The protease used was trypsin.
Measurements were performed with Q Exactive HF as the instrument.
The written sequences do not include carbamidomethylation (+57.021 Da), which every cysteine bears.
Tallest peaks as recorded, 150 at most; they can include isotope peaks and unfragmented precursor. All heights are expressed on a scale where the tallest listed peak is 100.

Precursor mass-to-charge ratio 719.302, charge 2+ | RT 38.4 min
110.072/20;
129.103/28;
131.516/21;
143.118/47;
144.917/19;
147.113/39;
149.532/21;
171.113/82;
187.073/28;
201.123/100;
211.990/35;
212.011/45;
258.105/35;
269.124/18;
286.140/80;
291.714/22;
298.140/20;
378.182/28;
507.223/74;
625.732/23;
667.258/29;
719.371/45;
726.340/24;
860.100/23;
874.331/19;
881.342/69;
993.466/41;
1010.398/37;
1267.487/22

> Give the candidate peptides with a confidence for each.
VADAAEDVCECAK - 0.99

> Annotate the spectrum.
129.10 -> y1-H2O, 143.12 -> a2, 147.11 -> y1, 171.11 -> b2, 187.07 -> AD internal, 201.12 -> y2-NH3, 286.14 -> b3, 378.18 -> y3, 507.22 -> y4, 625.73 -> y11-NH3++, 667.26 -> y5, 881.34 -> y7, 1010.40 -> y8, 1267.49 -> y11

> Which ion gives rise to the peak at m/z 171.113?
The identity of the m/z 171.113 peak is b2: the first 2 residues (VA), charge 1+.

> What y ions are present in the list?
y1, y3, y4, y5, y7, y8 and y11.